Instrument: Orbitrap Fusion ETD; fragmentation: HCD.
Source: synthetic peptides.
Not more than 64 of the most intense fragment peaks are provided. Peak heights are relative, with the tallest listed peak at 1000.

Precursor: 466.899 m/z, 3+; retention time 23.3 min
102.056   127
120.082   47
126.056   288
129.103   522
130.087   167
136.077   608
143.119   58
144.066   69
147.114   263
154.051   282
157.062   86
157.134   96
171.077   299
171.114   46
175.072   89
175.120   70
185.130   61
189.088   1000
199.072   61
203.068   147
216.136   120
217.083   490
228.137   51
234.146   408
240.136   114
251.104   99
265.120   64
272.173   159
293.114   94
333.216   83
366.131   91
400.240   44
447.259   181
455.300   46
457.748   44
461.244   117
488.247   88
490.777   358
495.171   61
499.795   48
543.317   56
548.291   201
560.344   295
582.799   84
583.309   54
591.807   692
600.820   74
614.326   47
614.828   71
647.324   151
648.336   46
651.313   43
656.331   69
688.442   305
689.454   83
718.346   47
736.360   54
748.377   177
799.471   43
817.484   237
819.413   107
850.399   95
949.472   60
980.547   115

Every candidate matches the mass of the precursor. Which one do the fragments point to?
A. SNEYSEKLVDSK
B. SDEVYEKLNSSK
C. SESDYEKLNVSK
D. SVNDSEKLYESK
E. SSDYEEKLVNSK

C (SESDYEKLNVSK). b and y ions with a match: 3 for A, 5 for B, 13 for C, 3 for D and 8 for E.

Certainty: 99%
Peak assignments:
189.088 → a_2
591.807 → y_10²⁺
136.077 → Imm-Y
129.103 → y_1-H2O
217.083 → b_2
234.146 → y_2
490.777 → y_8²⁺
688.442 → y_6
560.344 → y_5
147.114 → y_1
817.484 → y_7
548.291 → y_9²⁺
447.259 → y_4
130.087 → y_1-NH3
647.324 → y_11-H2O²⁺
203.068 → internal-SD
102.056 → Imm-E
216.136 → y_2-H2O
980.547 → y_8
293.114 → internal-YE
366.131 → internal-SDY
175.072 → internal-SD-CO
582.799 → y_10-H2O²⁺
689.454 → y_6 M+1
333.216 → y_3
656.331 → y_11²⁺
265.120 → internal-YE-CO
495.171 → internal-ESDY
199.072 → b_2-H2O
543.317 → y_5-NH3
583.309 → y_10-H2O²⁺ M+1
228.137 → internal-LN
455.300 → internal-KLNV
400.240 → y_7-H2O²⁺
799.471 → y_7-H2O